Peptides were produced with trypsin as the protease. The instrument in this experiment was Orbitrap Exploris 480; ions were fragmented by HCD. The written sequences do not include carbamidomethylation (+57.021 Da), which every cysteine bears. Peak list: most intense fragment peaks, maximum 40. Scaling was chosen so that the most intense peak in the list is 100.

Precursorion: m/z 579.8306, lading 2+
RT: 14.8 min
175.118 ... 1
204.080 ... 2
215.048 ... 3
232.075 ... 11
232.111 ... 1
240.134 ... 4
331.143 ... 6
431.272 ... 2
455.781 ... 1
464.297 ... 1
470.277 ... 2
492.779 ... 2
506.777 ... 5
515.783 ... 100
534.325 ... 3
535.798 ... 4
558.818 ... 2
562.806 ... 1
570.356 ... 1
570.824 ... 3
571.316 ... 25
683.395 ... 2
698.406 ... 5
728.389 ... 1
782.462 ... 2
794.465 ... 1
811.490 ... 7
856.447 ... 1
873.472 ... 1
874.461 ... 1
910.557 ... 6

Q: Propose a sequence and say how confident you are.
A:
- ACVLQRQRK (0.99)

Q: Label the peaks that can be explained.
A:
- 571.316: prec-NH3 2+
- 232.075: b2
- 811.490: y6-NH3
- 910.557: y7-NH3
- 331.143: b3
- 506.777: b8 2+
- 698.406: y5-NH3
- 535.798: y8-NH3 2+
- 570.824: prec-H2O 2+
- 204.080: a2
- 431.272: y3
- 455.781: y7-NH3 2+
- 464.297: y7 2+
- 856.447: b7
- 728.389: b6

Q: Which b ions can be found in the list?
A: b2, b3, b6, b7 and b8.